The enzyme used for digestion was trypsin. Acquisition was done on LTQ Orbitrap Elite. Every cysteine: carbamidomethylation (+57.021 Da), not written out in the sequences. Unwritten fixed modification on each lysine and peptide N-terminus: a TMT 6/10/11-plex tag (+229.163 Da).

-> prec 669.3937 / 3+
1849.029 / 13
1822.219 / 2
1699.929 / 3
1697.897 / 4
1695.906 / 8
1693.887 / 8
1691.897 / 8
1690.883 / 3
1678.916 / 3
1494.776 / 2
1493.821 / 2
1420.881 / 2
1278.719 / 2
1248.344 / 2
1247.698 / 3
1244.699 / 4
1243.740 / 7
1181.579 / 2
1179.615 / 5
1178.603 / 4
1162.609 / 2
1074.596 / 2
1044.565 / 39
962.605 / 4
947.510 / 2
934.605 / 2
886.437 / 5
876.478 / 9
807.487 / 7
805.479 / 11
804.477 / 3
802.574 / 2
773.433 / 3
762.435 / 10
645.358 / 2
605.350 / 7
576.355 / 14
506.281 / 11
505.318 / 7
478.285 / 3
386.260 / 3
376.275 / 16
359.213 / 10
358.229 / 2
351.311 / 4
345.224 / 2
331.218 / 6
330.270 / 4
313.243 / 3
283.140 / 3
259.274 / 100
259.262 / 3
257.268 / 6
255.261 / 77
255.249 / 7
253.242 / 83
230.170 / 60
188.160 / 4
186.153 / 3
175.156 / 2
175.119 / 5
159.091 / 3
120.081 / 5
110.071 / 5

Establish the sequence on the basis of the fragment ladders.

Precursor m/z = 669.3937, charge = 3+, neutral mass = 2005.159 Da.

Start at 19.018 (water plus a proton) and follow the y series from the C-terminus:
y1 376.275: +357.257 = K(+229.16)
y2 505.318: +129.043 = E
y3 576.355: +71.037 = A
y4 762.435: +186.080 = W
y5 876.478: +114.043 = N
y6 947.510: +71.032 = A
y7 1044.565: +97.055 = P
Gap from the last y ion to MH+: 961.60 = a gap (residues unknown)

b ladder from the N-terminus, baseline proton = 1.007:
b1 359.213: +358.206 = E with the terminal +229.16
b2 506.281: +147.068 = F
b3 605.350: +99.069 = V
b4 962.605: +357.255 = K(+229.16)

The matching sequence is EFVKPANWAEK, which has a calculated mass of 2005.161 Da.

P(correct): 0.99
Labelled peaks:
230.17  intact tag
1044.57  y7
376.28  y1
576.36  y3
506.28  b2
359.21  b1
762.44  y4
876.48  y5
605.35  b3
505.32  y2
331.22  a1
120.08  imm(F)
962.61  b4
159.09  imm(W)
478.29  a2
283.14  internal PAN
947.51  y6